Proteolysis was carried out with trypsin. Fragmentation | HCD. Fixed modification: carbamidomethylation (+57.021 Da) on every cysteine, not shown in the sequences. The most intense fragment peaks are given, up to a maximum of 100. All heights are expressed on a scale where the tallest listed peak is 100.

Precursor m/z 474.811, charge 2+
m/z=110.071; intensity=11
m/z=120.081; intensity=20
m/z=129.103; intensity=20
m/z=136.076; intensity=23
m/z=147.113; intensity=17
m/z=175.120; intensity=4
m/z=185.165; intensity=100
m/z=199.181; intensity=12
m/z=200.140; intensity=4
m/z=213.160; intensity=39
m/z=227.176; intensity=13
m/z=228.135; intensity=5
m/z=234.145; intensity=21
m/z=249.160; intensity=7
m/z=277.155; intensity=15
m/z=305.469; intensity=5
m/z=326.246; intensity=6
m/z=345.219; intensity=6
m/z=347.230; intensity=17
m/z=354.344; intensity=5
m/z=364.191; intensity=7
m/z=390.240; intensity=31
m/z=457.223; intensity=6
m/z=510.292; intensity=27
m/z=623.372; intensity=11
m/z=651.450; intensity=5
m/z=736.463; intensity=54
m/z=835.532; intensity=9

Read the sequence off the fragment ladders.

Precursor m/z = 474.811, charge = 2+, neutral mass = 947.607 Da.

y-ion ladder, read starting at the C-terminus, from H2O plus a proton (19.018):
y1 147.113: +128.095 = K
y2 234.145: +87.032 = S
y3 347.230: +113.085 = L/I
y4 510.292: +163.062 = Y
y6 736.463: +226.171 = perhaps L/I + L/I
y7 835.532: +99.069 = V
Last y -> MH+ (whole peptide): 113.08 = L/I

From a start of one proton (1.007), the b ions read from the N-terminal end:
b2 213.160: +212.153 = perhaps L/I + V (order unknown)
b3 326.246: +113.086 = L/I

Joining the ladders at b 326.246 and y 510.292: 113.08 = L/I

The peptide that matches is LVLLYISK, with a calculated mass of 947.606 Da. The steps do not tell L from I, so the letters chosen there are not shown by the ladders.

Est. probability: 99%
Ions assigned:
a2	185.17
y6	736.46
b2	213.16
internal LLY	390.24
y4	510.29
immonium Y	136.08
y2	234.15
y1-H2O	129.10
y1	147.11
y3	347.23
internal LY	277.16
internal LL	227.18
internal LL-CO	199.18
y7	835.53
internal LY-CO	249.16
internal YIS	364.19
b3	326.25